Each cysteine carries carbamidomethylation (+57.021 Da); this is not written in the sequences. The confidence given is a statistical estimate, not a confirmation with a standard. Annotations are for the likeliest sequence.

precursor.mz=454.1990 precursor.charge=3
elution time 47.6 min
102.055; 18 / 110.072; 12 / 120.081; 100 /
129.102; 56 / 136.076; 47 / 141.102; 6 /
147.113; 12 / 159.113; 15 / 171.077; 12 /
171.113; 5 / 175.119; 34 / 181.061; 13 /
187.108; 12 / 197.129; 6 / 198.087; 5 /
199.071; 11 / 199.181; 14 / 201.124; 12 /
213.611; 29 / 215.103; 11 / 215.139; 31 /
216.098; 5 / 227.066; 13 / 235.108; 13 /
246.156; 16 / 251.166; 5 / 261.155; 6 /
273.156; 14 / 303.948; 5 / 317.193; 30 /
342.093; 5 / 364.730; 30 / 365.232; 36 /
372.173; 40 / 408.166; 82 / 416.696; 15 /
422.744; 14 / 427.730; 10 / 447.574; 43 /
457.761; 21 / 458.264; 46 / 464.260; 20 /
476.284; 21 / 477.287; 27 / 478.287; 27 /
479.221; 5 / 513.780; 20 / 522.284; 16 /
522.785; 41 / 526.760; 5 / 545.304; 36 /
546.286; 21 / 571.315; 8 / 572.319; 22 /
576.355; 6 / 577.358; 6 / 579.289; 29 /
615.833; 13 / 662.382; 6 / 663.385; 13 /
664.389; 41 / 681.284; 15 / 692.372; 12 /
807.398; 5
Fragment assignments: 175.119 -> y1 +R; 246.156 -> y2 +A; 317.193 -> y3 +A; 464.260 -> y4 +F; 579.289 -> y5 +D; 427.730 -> y7++ +FK; 227.066 -> b2-H2O; 342.093 -> b3-H2O; 102.055 -> a1; 120.081 -> imm(F)
Hits: {"EDDM(ox)FKDFAAR": "confident"}
Molecular formula: C58H85N15O21S; Cleavages seen: 6 of 10; Protein match: Liprin-beta-1 (Ppfibp1, Q8C8U0); Position in protein: 946-956; Species: Mus musculus; Order taken from the database: E1-M4, F5-K6

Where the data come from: Derived from Mus musculus. The study seeks RNA-binding proteins that prefer m6A-modified RNA, using a biotinylated RNA bait from a known m6A site in the Dlg4 (PSD-95) mRNA 3'-UTR. Lysates of a mouse hippocampal cell line were pulled down with m6A-RNA, unmodified A-RNA or no RNA, and the eluates were compared by proteomics. Recorded for this sample: strain: mHippoE-2; material: hippocampal cell line lysate; extract: RNA pulldown, streptavidin-agarose, biotin elution. enzyme=trypsin. The instrument in this experiment was Q Exactive HF.